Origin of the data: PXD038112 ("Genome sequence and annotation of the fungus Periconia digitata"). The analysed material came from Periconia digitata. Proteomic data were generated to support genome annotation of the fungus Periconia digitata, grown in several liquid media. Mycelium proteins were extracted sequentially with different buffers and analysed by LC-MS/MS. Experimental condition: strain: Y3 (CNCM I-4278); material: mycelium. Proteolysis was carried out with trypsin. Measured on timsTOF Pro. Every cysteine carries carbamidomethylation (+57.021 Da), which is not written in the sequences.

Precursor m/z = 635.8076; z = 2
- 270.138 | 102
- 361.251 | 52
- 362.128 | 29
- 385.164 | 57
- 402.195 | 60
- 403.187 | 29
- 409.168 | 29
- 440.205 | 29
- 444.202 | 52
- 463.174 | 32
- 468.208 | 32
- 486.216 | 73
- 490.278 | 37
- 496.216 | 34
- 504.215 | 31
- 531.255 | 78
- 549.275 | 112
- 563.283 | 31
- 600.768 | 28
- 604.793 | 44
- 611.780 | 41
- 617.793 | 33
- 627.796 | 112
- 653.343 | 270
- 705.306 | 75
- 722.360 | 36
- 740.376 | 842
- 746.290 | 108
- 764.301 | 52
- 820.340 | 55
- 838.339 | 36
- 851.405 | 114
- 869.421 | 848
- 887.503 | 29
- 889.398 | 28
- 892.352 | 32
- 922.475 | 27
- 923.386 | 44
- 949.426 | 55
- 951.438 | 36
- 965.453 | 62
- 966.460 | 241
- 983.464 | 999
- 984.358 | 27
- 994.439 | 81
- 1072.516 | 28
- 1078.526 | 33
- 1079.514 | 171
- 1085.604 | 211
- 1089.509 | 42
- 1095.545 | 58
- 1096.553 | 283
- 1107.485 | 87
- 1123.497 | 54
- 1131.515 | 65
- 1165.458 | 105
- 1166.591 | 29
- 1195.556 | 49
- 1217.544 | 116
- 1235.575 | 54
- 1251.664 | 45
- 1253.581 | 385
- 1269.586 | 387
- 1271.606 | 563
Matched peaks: 270.138 (b3-H2O); 361.251 (y3); 385.164 (b4-NH3); 402.195 (b4); 490.278 (y4); 653.343 (y5); 722.360 (y6-H2O); 740.376 (y6); 764.301 (b7-NH3); 851.405 (y7-H2O); 869.421 (y7); 892.352 (b8-H2O); 965.453 (y8-H2O); 983.464 (y8); 1078.526 (y9-H2O); 1079.514 (y9-NH3); 1096.553 (y9); 1107.485 (b10-NH3)
Assignment: SSLNESYETLK
Estimated confidence: 99%
Mods: none
Calculated monoisotopic mass: 1269.6089 Da
Explained intensity: 52%
Bond coverage: 7 of 10
From protein: V-type proton ATPase subunit a (PDIGIT_LOCUS3810, A0A9W4U7K6)
Protein positions: 116-126